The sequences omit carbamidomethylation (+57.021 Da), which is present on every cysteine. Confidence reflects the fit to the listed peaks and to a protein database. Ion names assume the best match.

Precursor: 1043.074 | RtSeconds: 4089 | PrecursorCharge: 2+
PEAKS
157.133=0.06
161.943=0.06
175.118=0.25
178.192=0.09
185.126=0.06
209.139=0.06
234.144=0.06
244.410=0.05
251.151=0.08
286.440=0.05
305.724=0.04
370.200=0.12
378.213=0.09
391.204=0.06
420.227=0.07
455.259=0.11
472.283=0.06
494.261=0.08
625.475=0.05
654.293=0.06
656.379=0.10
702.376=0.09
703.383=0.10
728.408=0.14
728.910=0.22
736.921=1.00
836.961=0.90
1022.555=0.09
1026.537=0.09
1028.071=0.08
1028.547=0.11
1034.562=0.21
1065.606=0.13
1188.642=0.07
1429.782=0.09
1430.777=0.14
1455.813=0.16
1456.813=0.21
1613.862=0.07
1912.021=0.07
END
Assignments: 157.133 is a2, 175.118 is y1, 185.126 is b2, 455.259 is y4-NH3, 472.283 is y4, 656.379 is y6, 728.408 is y14-NH3++, 728.910 is y14-NH3++ isotope, 736.921 is y14++, 836.961 is y16++, 1034.562 is prec-NH3++, 1065.606 is y10, 1188.642 is b12, 1429.782 is b14, 1430.777 is b14 isotope, 1455.813 is y14-NH3, 1456.813 is y14-NH3 isotope, 1613.862 is b16
Potential peptides: {"AILDAEPGPRPALQPSPSIR": "90%"}
Modified residues: none
Matched intensity: 71%
Protein's organism: Homo sapiens
Measured neutral mass: 2084.133 Da
Order not shown by the fragments: A1-I2, L3-D4, A5-E6, P7-R10, P11-A12, L13-Q14, P15-S16, P17-I19

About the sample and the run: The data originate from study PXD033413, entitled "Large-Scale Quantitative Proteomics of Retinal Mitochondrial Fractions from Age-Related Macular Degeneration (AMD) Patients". The sample originates from Homo sapiens. Sample details: material: retinal pigment epithelium, organelle-enriched fraction; clinical group: early AMD (Minnesota Grading System stage 2). The peptides come from proteins digested with trypsin. The mass spectrometer used for acquisition was Orbitrap Fusion Lumos.